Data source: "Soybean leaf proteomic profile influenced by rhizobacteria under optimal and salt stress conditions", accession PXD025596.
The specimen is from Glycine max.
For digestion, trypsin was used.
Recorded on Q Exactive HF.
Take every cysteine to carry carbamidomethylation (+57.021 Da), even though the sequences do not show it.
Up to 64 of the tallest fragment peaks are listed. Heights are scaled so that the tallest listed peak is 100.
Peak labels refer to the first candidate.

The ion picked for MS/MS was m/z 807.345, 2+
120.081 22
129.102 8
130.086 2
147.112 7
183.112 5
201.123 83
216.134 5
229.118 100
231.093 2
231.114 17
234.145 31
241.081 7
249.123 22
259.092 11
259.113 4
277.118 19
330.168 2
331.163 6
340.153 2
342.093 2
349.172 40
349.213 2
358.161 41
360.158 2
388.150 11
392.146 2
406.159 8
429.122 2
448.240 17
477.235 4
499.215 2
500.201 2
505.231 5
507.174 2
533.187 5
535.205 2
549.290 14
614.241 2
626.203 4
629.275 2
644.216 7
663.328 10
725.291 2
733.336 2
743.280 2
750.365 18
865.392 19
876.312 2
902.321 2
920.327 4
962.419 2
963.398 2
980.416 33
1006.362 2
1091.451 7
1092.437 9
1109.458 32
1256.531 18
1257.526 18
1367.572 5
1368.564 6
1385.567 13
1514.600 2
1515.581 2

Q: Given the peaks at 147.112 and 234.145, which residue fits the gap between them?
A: The gap is 87.033, which matches serine (S), residue mass 87.032.

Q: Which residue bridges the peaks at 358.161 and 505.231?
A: Difference 147.070, in line with phenylalanine (F) (residue mass 147.068).

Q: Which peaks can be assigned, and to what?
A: 147.11 y1 +K, 234.15 y2 +S, 349.17 y3 +D, 448.24 y4 +V, 549.29 y5 +T, 663.33 y6 +N, 750.37 y7 +S, 865.39 y8 +D, 980.42 y9 +D, 1109.46 y10 +E, 1256.53 y11 +F, 1385.57 y12 +E, 1514.60 y13 +E, 229.12 b2 +VE, 358.16 b3 +E, 505.23 b4 +F, 129.10 y1-H2O, 130.09 y1-NH3, 216.13 y2-H2O, 331.16 y3-H2O, 733.34 y7-NH3, 962.42 y9-H2O, 963.40 y9-NH3, 1091.45 y10-H2O, 1092.44 y10-NH3, 1367.57 y12-H2O, 340.15 b3-H2O, 201.12 a2, 330.17 a3, 477.24 a4, 241.08 int EE-H2O, 249.12 int EF-CO, 259.09 int EE, 277.12 int EF, 388.15 int EEF-H2O, 392.15 int FED, 406.16 int EEF, 507.17 int FEDD, 535.21 int EEFE, 120.08 immonium F, 1257.53 y11 M+1, 1368.56 y12-H2O M+1

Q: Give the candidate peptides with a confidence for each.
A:
1. VEEFEDDSNTVDSK (prob. 0.99)

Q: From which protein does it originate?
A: PGR5-like protein 1A, chloroplastic (LOC100810598, I1K0F7), residues 61 to 74 (shared; other genes: 1).

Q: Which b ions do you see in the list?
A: b2, b3 and b4.

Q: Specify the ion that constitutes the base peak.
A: The ion b2 gives the peak at m/z 229.118; it corresponds to the first 2 residues (VE), charge 1+.